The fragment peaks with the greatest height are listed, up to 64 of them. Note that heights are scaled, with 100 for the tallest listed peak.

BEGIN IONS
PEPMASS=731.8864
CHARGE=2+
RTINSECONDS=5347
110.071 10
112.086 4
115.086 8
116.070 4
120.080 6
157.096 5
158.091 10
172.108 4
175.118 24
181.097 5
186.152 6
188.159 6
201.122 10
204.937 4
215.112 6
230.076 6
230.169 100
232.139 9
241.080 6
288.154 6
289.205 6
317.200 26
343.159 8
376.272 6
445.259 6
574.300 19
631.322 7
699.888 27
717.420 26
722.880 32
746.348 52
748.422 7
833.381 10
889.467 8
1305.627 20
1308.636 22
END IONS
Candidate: [+229.1629]-SQEGDSISVVGR
Confidence in the match: secure, 99%
Other candidates: none found
Mods: a TMT 6/10/11-plex tag on the N-terminus | Calculated monoisotopic mass: 1461.7626 Da | Precursor error: -3.0 ppm | Explained intensity: 70% | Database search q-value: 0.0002
Annotation:
imm. R-NH3 112.086
internal VG 157.096
y1-NH3+ 158.091
y1+ 175.118
internal SI 201.122
y2-NH3+ 215.112
whole tag 230.169
y2+ 232.139
internal SIS 288.154
a1+ 289.205
b1+ 317.200
b2+ 445.259
b3+ 574.300
b4+ 631.322
y7+ 717.420
precursor-H2O++ 722.880
b5+ 746.348
b6+ 833.381
y9+ 889.467

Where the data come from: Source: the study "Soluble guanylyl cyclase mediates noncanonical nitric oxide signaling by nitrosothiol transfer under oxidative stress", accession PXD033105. The study covers Mus musculus and Rattus norvegicus. Protein cleavage by trypsin. The instrument used was Q Exactive HF.